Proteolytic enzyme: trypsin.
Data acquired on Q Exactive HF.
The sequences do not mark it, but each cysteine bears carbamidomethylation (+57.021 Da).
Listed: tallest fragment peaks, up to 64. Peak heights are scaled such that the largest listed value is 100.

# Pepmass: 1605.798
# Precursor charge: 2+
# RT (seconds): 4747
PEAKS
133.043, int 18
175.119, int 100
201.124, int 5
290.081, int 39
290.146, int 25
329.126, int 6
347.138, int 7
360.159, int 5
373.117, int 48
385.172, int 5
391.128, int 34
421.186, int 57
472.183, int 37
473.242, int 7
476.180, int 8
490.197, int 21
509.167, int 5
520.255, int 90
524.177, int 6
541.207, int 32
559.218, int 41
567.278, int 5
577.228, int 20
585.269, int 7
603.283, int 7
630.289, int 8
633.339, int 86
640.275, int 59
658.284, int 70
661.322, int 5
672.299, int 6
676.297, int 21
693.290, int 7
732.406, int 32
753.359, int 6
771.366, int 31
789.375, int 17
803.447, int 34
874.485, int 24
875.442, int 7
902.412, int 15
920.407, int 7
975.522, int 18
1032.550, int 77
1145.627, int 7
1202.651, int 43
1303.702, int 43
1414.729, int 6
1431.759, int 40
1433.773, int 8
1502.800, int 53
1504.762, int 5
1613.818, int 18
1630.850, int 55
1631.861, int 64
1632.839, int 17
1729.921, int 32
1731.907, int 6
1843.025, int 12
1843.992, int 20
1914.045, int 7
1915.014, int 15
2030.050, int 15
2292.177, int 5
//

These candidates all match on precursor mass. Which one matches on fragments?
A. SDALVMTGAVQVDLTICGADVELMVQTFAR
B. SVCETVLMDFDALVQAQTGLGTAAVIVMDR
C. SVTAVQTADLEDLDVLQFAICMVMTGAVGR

The answer is B.

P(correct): 0.99
Peak assignments:
| m/z | ion |
|---|---|
| 133.043 | imm(C(cam)) |
| 175.119 | y1 |
| 201.124 | TV internal |
| 290.081 | CE internal |
| 290.146 | y2 |
| 329.126 | b3-H2O |
| 347.138 | b3 |
| 360.159 | LMD internal |
| 373.117 | CET-H2O internal |
| 391.128 | CET internal |
| 421.186 | y3 |
| 476.180 | b4 |
| 490.197 | VCET internal |
| 509.167 | MDFD internal |
| 520.255 | y4 |
| 559.218 | b5-H2O |
| 577.228 | b5 |
| 633.339 | y5 |
| 658.284 | b6-H2O |
| 676.297 | b6 |
| 732.406 | y6 |
| 771.366 | b7-H2O |
| 789.375 | b7 |
| 803.447 | y7 |
| 874.485 | y8 |
| 902.412 | b8-H2O |
| 975.522 | y9 |
| 1032.550 | y10 |
| 1145.627 | y11 |
| 1202.651 | y12 |
| 1303.702 | y13 |
| 1414.729 | y14-NH3 |
| 1431.759 | y14 |
| 1502.800 | y15 |
| 1613.818 | y16-NH3 |
| 1630.850 | y16 |
| 1631.861 | y16 iso1 |
| 1729.921 | y17 |
| 1843.025 | y18 |
| 1914.045 | y19 |